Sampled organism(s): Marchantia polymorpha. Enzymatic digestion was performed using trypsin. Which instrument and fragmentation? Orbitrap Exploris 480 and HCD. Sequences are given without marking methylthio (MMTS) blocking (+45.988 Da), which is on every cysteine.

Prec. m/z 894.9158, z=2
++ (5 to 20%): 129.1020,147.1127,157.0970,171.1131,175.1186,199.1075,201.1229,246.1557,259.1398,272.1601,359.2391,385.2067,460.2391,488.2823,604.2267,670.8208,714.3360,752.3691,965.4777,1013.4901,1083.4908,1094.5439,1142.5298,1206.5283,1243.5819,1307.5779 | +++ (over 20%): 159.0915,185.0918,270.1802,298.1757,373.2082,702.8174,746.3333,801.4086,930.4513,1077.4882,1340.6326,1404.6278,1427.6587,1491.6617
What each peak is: 175.12 is y1; 246.16 is y2; 359.24 is y3; 488.28 is y4; 801.41 is y7; 930.45 is y8; 1077.49 is y9; 1206.53 is y10; 1307.58 is y11; 1404.63 is y12; 702.82 is y12++; 1491.66 is y13; 746.33 is y13++; 185.09 is b2; 298.18 is b3; 385.21 is b4; 1013.49 is y9-CH4SO; 1142.53 is y10-CH4SO; 1243.58 is y11-CH4SO; 1340.63 is y12-CH4SO; 670.82 is y12-CH4SO++; 1427.66 is y13-CH4SO; 714.34 is y13-CH4SO++; 157.10 is a2; 270.18 is a3; 171.11 is internal-PT-CO; 199.11 is internal-PT; 201.12 is internal-IS; 272.16 is internal-AIS; 604.23 is internal-PTEM[Oxidation]E
Potential peptides:
  [Acetyl]-AAISPTEM[Oxidation]EPSEEIAR, probability 99%
PTMs: acetylation on the N-terminus and oxidation on M8; Elemental formula: C74H121N19O30S; Calculated monoisotopic mass: 1787.8247 Da; Bond coverage: 12 of 15; Measured neutral mass: 1787.817 Da; Order not shown by the fragments: A1-A2, P10-E12